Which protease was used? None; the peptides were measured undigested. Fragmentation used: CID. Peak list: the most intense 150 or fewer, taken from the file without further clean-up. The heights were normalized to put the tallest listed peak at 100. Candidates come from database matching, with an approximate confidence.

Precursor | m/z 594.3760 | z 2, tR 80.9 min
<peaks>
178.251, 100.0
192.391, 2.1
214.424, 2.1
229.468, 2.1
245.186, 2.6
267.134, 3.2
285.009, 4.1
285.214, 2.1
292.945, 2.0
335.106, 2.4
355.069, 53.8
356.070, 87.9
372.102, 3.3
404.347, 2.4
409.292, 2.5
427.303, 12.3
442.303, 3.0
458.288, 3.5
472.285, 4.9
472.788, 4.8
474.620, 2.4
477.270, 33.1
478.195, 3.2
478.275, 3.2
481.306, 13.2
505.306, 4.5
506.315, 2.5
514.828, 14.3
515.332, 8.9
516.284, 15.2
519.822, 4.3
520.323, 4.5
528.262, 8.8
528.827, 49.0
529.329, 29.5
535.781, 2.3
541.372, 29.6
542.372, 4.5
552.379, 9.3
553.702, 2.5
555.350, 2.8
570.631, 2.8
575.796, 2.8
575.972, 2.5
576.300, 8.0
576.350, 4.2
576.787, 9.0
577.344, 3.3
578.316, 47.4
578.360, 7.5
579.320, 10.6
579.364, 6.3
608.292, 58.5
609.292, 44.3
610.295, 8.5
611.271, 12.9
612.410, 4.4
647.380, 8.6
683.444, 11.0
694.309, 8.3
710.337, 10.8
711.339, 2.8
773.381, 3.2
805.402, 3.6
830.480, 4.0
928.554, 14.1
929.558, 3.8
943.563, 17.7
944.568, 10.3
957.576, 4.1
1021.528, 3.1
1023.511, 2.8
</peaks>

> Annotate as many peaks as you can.
245.186	y2
505.306	y4
647.380	y6
442.303	b4
541.372	b5
612.410	b6
683.444	b7
830.480	b8
943.563	b9
472.285	b9++
528.827	b10++
928.554	y9-H2O
519.822	b10-H2O++
472.788	b9++ M+1
520.323	b10-H2O++ M+1
529.329	b10++ M+1
542.372	b5 M+1
929.558	y9-H2O M+1
944.568	b9 M+1

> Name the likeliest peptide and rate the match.
  KLSLVAAM[+15.9949]LLL, 99%